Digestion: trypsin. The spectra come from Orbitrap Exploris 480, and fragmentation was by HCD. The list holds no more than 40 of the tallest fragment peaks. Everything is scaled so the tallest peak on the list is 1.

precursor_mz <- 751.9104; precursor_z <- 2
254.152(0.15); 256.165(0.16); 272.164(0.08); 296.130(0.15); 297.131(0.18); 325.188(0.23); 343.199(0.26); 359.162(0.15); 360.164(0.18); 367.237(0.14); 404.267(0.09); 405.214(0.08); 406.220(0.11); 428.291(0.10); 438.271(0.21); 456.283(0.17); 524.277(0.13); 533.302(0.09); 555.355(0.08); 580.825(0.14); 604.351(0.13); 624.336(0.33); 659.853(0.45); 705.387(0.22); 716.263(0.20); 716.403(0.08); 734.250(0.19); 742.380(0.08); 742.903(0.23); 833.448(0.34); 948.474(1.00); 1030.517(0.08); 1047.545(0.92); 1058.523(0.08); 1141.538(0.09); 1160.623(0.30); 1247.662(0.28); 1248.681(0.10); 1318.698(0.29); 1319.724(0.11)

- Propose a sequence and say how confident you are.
  ALASLVDQTAETKR
Conf.: very strong, 99%

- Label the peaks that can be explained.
  948.474: y8+
1047.545: y9+
659.853: y12++
833.448: y7+
624.336: y11++
1160.623: y10+
1318.698: y12+
1247.662: y11+
343.199: b4+
325.188: b4-H2O+
742.903: parent-H2O++
705.387: y6+
438.271: b5-H2O+
456.283: b5+
256.165: b3+
254.152: int(LAS-H2O)
580.825: y10++
604.351: y5+
524.277: y9++
428.291: a5+
533.302: y4+
404.267: y3+
1030.517: y9-NH3+
716.403: y13++
555.355: b6+
272.164: int(LAS)

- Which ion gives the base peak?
  m/z 948.474, ion y8+, the last 8 residues (DQTAETKR), charge 1+.

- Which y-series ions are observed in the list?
  y3, y4, y5, y6, y7, y8, y9, y10, y11, y12 and y13.

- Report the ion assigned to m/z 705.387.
  The signal at m/z 705.387 is annotated y6+: the last 6 residues (TAETKR), charge 1+.

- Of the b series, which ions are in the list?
  b3, b4, b5 and b6.